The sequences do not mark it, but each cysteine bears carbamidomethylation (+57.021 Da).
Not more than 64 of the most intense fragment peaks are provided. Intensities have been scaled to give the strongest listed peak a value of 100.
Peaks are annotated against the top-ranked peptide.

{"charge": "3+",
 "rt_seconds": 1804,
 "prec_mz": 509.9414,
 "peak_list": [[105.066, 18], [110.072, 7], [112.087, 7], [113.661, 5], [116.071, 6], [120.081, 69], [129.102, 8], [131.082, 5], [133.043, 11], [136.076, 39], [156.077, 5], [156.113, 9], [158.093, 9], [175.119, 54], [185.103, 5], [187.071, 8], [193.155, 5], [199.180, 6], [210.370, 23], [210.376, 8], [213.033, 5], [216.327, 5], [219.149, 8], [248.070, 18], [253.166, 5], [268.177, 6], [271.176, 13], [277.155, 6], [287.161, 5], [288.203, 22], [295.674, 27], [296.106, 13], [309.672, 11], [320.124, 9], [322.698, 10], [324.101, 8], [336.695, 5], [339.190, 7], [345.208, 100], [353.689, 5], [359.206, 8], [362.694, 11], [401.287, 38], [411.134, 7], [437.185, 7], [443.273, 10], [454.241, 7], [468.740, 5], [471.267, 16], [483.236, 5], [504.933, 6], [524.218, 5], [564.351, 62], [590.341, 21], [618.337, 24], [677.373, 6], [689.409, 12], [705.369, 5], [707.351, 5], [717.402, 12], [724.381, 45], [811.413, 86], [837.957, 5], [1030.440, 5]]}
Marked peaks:
y1 +R	175.119
y2 +L	288.203
y3 +L	401.287
y4 +Y	564.351
y5 +C	724.381
y5++	362.694
y6 +S	811.413
b4	471.267
b5 +F	618.337
b5++	309.672
b6 +V	717.402
b6++	359.206
y1-NH3	158.093
y2-NH3	271.176
y5-NH3	707.351
b2-NH3	268.177
b4-NH3	454.241
a4	443.273
a5	590.341
a6	689.409
int GE	187.071
int SC	248.070
int YL	277.155
int CY-CO	296.106
int CY	324.101
int SCY	411.134
int CYL	437.185
int SCYL	524.218
imm R-NH3	112.087
imm F	120.081
imm C(cam)	133.043
imm Y	136.076
Rank 1: KRGEFVSCYLLR
Match probability: 0.99
Alternatives: n/a
Modified residues: only the fixed ones; Molecular formula: C68H110N20O18S; Theoretical neutral mass: 1526.8028 Da; Mass error: -0.3 ppm; Bonds covered: 8 of 11; Observed mass: 1526.802 Da; Order not shown by the fragments: K1-E4

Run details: Digestion of the proteins employed trypsin. The instrument used was Q Exactive.